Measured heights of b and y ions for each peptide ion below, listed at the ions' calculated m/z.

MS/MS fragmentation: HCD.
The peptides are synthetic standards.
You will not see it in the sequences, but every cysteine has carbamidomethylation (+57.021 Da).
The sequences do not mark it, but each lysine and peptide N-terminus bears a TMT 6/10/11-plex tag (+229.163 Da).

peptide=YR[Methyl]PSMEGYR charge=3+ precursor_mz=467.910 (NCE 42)
175.119 | 9999 y(1)
282.179 | 1200 b(2)^2
338.182 | 1100 y(2)
374.221 | 1000 b(4)^2
393.234 | 3401 b(1)
395.204 | 6401 y(3)
420.189 | 1000 y(7)^2
439.741 | 700 b(5)^2
504.263 | 4099 b(6)^2
505.248 | 1000 y(8)^2
524.246 | 3601 y(4)
532.773 | 2600 b(7)^2
614.305 | 700 b(8)^2
655.287 | 3000 y(5)
742.319 | 3501 y(6)
839.372 | 6498 y(7)

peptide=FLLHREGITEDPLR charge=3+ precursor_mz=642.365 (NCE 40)
175.119 | 5000 y(1)
288.203 | 300 y(2)
370.736 | 200 b(4)^2
377.239 | 1200 b(1)
385.256 | 9999 y(3)
448.787 | 300 b(5)^2
490.323 | 1700 b(2)
500.283 | 300 y(4)
513.308 | 200 b(6)^2
541.819 | 400 b(7)^2
598.361 | 300 b(8)^2
603.407 | 1899 b(3)
648.885 | 200 b(9)^2
713.406 | 700 b(10)^2
730.373 | 400 y(6)
740.466 | 500 b(4)
770.920 | 3701 b(11)^2
774.928 | 100 y(13)^2
819.446 | 100 b(12)^2
843.457 | 200 y(7)
900.479 | 400 y(8)
1029.521 | 500 y(9)

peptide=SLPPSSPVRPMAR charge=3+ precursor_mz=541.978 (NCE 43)
175.119 | 3000 y(1)
246.156 | 200 y(2)
315.679 | 100 y(5)^2
317.202 | 3701 b(1)
377.197 | 200 y(3)
413.739 | 400 y(7)^2
430.286 | 9999 b(2)
474.249 | 2900 y(4)
500.771 | 200 y(9)^2
527.339 | 300 b(3)
549.298 | 1200 y(10)^2
575.843 | 200 b(9)^2
597.824 | 3701 y(11)^2
624.369 | 300 b(10)^2
654.366 | 300 y(12)^2
689.889 | 200 b(11)^2
711.424 | 700 b(5)
725.408 | 300 b(12)^2
798.456 | 400 b(6)
826.472 | 200 y(7)
1000.536 | 100 y(9)
1097.588 | 400 y(10)
1194.641 | 200 y(11)

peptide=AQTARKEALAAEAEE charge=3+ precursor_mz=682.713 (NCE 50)
148.060 | 9999 y(1)
277.103 | 408 y(2)
301.207 | 5205 b(1)
348.140 | 102 y(3)
379.230 | 918 b(5)^2
429.266 | 4082 b(2)
530.314 | 2856 b(3)
601.351 | 1632 b(4)
622.380 | 4592 b(7)^2
657.898 | 4184 b(8)^2
714.440 | 3366 b(9)^2
749.959 | 2347 b(10)^2
757.452 | 1428 b(5)
785.477 | 918 b(11)^2
849.999 | 102 b(12)^2
1243.752 | 306 b(7)
1314.789 | 204 b(8)

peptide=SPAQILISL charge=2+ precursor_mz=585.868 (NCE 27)
132.102 | 318 y(1)
219.134 | 3492 y(2)
332.218 | 1270 y(3)
445.302 | 159 y(4)
485.292 | 318 b(3)
613.351 | 6189 b(4)
726.435 | 9999 b(5)
839.519 | 9208 b(6)
952.603 | 2699 b(7)

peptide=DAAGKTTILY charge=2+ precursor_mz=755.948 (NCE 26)
295.165 | 200 y(2)
345.197 | 1200 b(1)
416.234 | 400 b(2)
451.279 | 500 b(5)^2
487.271 | 400 b(3)
501.803 | 600 b(6)^2
552.327 | 2500 b(7)^2
608.869 | 7997 b(8)^2
665.411 | 9999 b(9)^2
1024.624 | 200 y(7)
1095.661 | 200 y(8)
1166.698 | 300 y(9)

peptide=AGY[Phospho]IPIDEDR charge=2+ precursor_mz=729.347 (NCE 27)
175.119 | 7499 y(1)
290.146 | 5497 y(2)
301.207 | 2600 b(1)
419.188 | 9999 y(3)
534.215 | 7402 y(4)
601.258 | 1000 b(3)
714.343 | 5497 b(4)
744.352 | 2800 y(6)
924.479 | 5400 b(6)
1039.506 | 7499 b(7)
1157.487 | 1800 y(9)
1168.549 | 2199 b(8)
1283.576 | 3899 b(9)

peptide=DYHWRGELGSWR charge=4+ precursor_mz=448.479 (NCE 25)
175.119 | 800 y(1)
224.619 | 500 y(3)^2
253.130 | 200 y(4)^2
309.672 | 600 y(5)^2
323.163 | 1200 b(3)^2
329.838 | 100 b(5)^3
345.197 | 7402 b(1)
361.198 | 1400 y(2)
382.865 | 300 y(9)^3
391.859 | 2600 b(7)^3
416.203 | 100 b(4)^2
428.551 | 2199 y(10)^3
429.554 | 1200 b(8)^3
477.572 | 400 b(10)^3
480.754 | 800 y(8)^2
482.906 | 8100 y(11)^3
494.254 | 100 b(5)^2
505.252 | 3601 y(4)
508.260 | 2600 b(2)
573.794 | 9999 y(9)^2
587.286 | 3999 b(7)^2
618.336 | 600 y(5)
642.323 | 1100 y(10)^2
643.828 | 700 b(8)^2
645.319 | 300 b(3)
672.338 | 1100 b(9)^2
715.854 | 400 b(10)^2
804.400 | 300 y(7)